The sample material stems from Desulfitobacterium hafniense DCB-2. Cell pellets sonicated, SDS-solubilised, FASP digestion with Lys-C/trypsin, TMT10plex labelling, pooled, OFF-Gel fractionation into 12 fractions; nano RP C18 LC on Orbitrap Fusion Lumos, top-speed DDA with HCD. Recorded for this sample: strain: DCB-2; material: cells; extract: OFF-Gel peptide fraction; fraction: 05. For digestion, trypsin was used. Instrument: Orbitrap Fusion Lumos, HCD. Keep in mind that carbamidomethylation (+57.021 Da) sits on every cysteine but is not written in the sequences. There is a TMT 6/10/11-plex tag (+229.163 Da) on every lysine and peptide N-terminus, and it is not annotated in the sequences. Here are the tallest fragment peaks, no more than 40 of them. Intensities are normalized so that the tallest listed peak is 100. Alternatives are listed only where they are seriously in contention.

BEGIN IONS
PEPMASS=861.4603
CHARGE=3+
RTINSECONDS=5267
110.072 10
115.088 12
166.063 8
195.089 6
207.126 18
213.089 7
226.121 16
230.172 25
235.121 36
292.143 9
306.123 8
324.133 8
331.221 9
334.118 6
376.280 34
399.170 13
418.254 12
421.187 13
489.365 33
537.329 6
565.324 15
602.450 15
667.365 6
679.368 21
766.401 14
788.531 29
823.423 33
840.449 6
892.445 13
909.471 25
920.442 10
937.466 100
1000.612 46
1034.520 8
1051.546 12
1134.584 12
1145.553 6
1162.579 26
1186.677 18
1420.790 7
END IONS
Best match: TSFNSGNPQPHGEPDWIIK (99%)
Mods: only the fixed ones
Share of listed intensity explained: 91%
Cleavages seen: 15 of 18
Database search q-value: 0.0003
Protein match: Oligoendopeptidase, M3 family (Dhaf_2943, B8FYP3)
Residues: 271-289
Protein's organism: Desulfitobacterium hafniense
Assigned peaks:
  110.072 immonium H
  195.089 internal HG
  207.126 internal PH-CO
  213.089 internal PD
  226.121 internal PQ
  230.172 cleaved tag
  235.121 internal PH
  292.143 internal PHG
  306.123 internal HGE-H2O
  324.133 internal HGE
  331.221 b1
  376.280 y1
  399.170 internal PDW
  418.254 b2
  421.187 internal PHGE
  489.365 y2
  537.329 a3
  565.324 b3
  602.450 y3
  679.368 b4
  766.401 b5
  788.531 y4
  823.423 b6
  909.471 a7
  920.442 b7-NH3
  937.466 b7
  1000.612 y6
  1034.520 b8
  1134.584 a9
  1145.553 b9-NH3
  1162.579 b9
  1186.677 y8
  1420.790 y10